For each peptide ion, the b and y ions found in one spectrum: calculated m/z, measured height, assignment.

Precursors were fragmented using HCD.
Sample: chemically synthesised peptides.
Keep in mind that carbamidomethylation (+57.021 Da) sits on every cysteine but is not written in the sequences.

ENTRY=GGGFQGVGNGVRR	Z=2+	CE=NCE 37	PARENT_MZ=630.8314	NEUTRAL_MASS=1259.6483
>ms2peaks
115.050|30 [b2]  172.072|150 [b3]  175.119|999 [y1]  319.140|190 [b4]  379.225|70 [y7 2+]  407.736|90 [y8 2+]  504.220|80 [b6]  545.299|140 [y10 2+]
573.810|60 [y11 2+]  601.353|60 [y5]  602.321|90 [y12 2+]  658.374|260 [y6]  814.464|200 [y8]  942.523|120 [y9]  1086.544|100 [b12]

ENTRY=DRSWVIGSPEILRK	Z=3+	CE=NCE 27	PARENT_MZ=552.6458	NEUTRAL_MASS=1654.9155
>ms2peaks
147.113|40 [y1]  265.195|20 [y4 2+]  273.127|20 [b4 2+]  303.214|30 [y2]  322.661|30 [b5 2+]  378.242|999 [y6 2+]  379.203|50 [b6 2+]  407.714|110 [b7 2+]
416.298|70 [y3]  421.758|190 [y7 2+]  450.269|180 [y8 2+]  451.230|50 [b8 2+]  506.811|100 [y9 2+]  529.382|130 [y4]  545.247|150 [b4]  644.315|759 [b5]
658.425|120 [y5]  755.477|659 [y6]  757.399|220 [b6]  814.421|280 [b7]  842.509|80 [y7]  899.531|450 [y8]  901.453|350 [b8]  1012.615|60 [y9]
1127.548|30 [b10]

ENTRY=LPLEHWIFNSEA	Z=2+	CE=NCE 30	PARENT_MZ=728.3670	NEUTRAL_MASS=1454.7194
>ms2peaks
211.144|230 [b2]  219.098|150 [y2]  306.130|320 [y3]  388.708|100 [b6 2+]  420.173|80 [y4]  445.250|170 [b7 2+]  518.784|100 [b8 2+]  567.241|100 [y5]
575.806|250 [b9 2+]  590.330|300 [b5]  619.322|260 [b10 2+]  776.409|999 [b6]  889.493|909 [b7]  1036.562|529 [b8]  1150.604|360 [b9]  1237.636|220 [b10]

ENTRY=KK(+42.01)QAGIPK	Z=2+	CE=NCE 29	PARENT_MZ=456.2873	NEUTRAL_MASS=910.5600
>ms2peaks
147.113|140 [y1]  244.166|999 [y2]  299.208|60 [b2]  392.240|20 [y7 2+]  414.271|20 [y4]  485.308|30 [y5]  498.303|50 [b4]  555.325|90 [b5]
613.367|100 [y6]  668.409|599 [b6]  783.472|120 [y7]

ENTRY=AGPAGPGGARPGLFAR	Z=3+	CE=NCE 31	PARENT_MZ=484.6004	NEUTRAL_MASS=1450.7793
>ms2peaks
129.066|20 [b2]  175.119|30 [y1]  226.119|140 [b3]  297.156|20 [b4]  354.177|30 [b5]  472.775|20 [y9 2+]  501.286|50 [y10 2+]  549.812|539 [y11 2+]
578.323|999 [y12 2+]  613.841|639 [y13 2+]  660.383|40 [y6]  662.368|140 [y14 2+]  690.878|30 [y15 2+]

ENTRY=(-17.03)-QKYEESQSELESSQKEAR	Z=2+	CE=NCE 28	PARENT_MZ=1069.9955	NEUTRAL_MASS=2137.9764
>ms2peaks
175.119|270 [y1]  240.134|120 [b2]  246.156|649 [y2]  375.199|460 [y3]  403.198|150 [b3]  503.294|280 [y4]  532.240|330 [b4]  631.352|170 [y5]
661.283|470 [b5]  718.384|300 [y6]  739.858|140 [y13 2+]  748.315|170 [b6]  804.379|240 [y14 2+]  805.416|999 [y7]  868.900|390 [y15 2+]  876.373|260 [b7]
934.459|669 [y8]  947.421|20 [b16 2+]  950.432|430 [y16 2+]  963.405|110 [b8]  1047.543|799 [y9]  1092.448|220 [b9]  1176.585|370 [y10]  1205.532|140 [b10]
1263.618|709 [y11]  1334.575|190 [b11]  1391.676|250 [y12]  1421.607|50 [b12]  1478.708|490 [y13]  1607.751|150 [y14]  1636.697|30 [b14]  1736.793|30 [y15]
1764.792|50 [b15]  1893.835|90 [b16]  1964.872|50 [b17]

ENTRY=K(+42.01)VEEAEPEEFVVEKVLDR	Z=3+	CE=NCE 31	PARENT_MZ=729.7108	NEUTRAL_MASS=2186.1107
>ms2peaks
175.119|190 [y1]  270.181|340 [b2]  290.146|50 [y2]  300.155|20 [b5 2+]  315.700|20 [y5 2+]  399.224|160 [b3]  403.230|110 [y3]  429.756|40 [y7 2+]
479.290|20 [y8 2+]  502.298|120 [y4]  528.266|70 [b4]  552.824|40 [y9 2+]  599.304|50 [b5]  617.346|60 [y10 2+]  630.393|150 [y5]  681.867|40 [y11 2+]
728.346|110 [b6]  730.393|999 [y12 2+]  759.436|240 [y6]  794.914|120 [y13 2+]  830.433|160 [y14 2+]  858.504|360 [y7]  894.954|110 [y15 2+]  954.441|20 [b8]
957.573|200 [y8]  959.476|300 [y16 2+]  1009.010|50 [y17 2+]  1083.484|50 [b9]  1104.641|180 [y9]  1230.552|10 [b10]  1233.684|90 [y10]  1362.726|50 [y11]
1459.779|330 [y12]  1588.822|10 [y13]